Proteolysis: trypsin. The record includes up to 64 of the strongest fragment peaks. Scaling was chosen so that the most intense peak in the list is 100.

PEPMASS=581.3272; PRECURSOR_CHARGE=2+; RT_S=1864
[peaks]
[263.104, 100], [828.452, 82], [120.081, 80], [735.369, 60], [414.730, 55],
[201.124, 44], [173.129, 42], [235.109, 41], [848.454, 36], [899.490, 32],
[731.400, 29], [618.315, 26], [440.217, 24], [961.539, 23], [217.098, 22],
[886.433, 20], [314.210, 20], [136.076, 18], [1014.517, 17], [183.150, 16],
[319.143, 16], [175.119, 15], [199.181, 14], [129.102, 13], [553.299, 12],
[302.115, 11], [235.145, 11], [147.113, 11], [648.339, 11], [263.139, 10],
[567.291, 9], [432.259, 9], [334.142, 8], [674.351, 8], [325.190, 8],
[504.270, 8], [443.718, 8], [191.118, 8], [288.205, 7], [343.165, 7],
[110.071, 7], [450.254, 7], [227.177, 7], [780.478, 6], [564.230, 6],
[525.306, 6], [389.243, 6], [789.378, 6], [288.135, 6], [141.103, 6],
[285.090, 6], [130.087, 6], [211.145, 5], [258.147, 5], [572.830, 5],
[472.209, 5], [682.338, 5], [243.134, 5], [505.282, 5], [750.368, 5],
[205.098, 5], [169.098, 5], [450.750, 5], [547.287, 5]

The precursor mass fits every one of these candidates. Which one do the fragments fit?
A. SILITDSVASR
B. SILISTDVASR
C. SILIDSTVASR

B fits best.

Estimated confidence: 99%
Ion assignments:
m/z 173.129: a2
m/z 175.119: y1
m/z 201.124: b2
m/z 258.147: internal VAS
m/z 314.210: b3
m/z 432.259: y4
m/z 547.287: y5
m/z 648.339: y6
m/z 735.369: y7
m/z 848.454: y8
m/z 961.539: y9